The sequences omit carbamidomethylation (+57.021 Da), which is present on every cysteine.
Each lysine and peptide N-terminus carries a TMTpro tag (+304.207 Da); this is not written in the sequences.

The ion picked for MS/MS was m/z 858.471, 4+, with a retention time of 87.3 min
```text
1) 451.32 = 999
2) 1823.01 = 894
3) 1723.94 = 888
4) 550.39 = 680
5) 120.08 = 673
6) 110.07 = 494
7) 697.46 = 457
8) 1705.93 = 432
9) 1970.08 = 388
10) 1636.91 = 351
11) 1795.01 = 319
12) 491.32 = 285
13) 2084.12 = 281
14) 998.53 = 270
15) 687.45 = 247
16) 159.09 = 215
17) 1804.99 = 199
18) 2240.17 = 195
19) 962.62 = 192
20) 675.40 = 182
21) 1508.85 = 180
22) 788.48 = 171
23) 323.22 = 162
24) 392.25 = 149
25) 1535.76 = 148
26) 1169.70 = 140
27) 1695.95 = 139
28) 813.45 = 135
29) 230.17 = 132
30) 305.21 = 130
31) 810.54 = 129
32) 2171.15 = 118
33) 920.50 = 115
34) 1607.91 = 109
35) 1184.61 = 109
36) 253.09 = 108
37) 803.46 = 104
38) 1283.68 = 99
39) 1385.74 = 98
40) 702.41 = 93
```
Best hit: SVPNTPLRPNQQSVFNSSFSELFVK (very high)
PTMs: only the fixed ones | Formula: C143[13C]14H246N36[15N]4O45 | Monoisotopic mass: 3429.8542 Da | Explained intensity: 73% | Backbone bonds with an ion: 16 of 24 | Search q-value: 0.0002 | Neutral mass: 3429.855 Da | Residues whose order the peaks leave open: P3-N4, P6-R8, P9-Q11, S18-E21
Matched peaks:
```text
1) 451.32 = 999 [y1]
2) 1823.01 = 894 [b14]
3) 1723.94 = 888 [b13]
4) 550.39 = 680 [y2]
5) 120.08 = 673 [F immonium]
6) 110.07 = 494 [?]
7) 697.46 = 457 [y3]
8) 1705.93 = 432 [b13-18]
9) 1970.08 = 388 [b15]
10) 1636.91 = 351 [b12]
11) 1795.01 = 319 [a14]
12) 491.32 = 285 [b2]
13) 2084.12 = 281 [b16]
14) 998.53 = 270 [?]
15) 687.45 = 247 [?]
16) 159.09 = 215 [?]
17) 1804.99 = 199 [b14-18]
18) 2240.17 = 195 [b18-18]
19) 962.62 = 192 [?]
20) 675.40 = 182 [?]
21) 1508.85 = 180 [b11]
22) 788.48 = 171 [?]
23) 323.22 = 162 [?]
24) 392.25 = 149 [b1]
25) 1535.76 = 148 [?]
26) 1169.70 = 140 [b8]
27) 1695.95 = 139 [a13]
28) 813.45 = 135 [?]
29) 230.17 = 132 [?]
30) 305.21 = 130 [whole tag]
31) 810.54 = 129 [y4]
32) 2171.15 = 118 [b17]
33) 920.50 = 115 [?]
34) 1607.91 = 109 [?]
35) 1184.61 = 109 [?]
36) 253.09 = 108 [?]
37) 803.46 = 104 [b5]
38) 1283.68 = 99 [?]
39) 1385.74 = 98 [?]
40) 702.41 = 93 [b4]
```

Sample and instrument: The sample was taken from Rattus norvegicus. Experimental condition: material: hippocampus; time: young adult (8 weeks old at start); tmt mix: ethanol gavage and water gavage rats; fraction: 16. The digestion used trypsin. For these measurements the instrument was Q Exactive HF.